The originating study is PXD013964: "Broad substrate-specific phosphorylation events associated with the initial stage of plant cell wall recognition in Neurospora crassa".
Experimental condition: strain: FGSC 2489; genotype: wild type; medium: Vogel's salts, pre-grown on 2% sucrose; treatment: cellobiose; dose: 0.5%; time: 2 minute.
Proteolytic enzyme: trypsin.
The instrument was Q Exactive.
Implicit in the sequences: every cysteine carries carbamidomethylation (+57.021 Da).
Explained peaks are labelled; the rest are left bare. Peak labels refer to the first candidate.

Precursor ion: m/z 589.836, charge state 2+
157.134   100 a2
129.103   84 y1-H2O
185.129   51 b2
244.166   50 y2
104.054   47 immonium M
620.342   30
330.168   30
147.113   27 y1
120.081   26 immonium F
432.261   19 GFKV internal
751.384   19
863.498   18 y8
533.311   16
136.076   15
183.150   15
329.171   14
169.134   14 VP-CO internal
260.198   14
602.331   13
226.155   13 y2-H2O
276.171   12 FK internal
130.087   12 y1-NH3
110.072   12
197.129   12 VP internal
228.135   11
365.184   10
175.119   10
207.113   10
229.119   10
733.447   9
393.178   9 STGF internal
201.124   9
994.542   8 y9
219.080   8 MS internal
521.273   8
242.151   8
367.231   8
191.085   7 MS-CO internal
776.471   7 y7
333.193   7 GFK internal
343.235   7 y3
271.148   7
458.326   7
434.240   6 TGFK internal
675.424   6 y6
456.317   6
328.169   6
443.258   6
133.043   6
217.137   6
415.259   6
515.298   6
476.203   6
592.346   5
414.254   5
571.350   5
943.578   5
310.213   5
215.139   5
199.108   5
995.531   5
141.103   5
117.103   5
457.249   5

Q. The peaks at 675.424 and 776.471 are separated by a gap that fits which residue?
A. The gap is 101.047, which matches threonine (T), residue mass 101.048.

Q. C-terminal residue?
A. Lysine, K.

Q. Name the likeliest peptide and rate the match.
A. ALMSTGFKVPK (confidence 99%)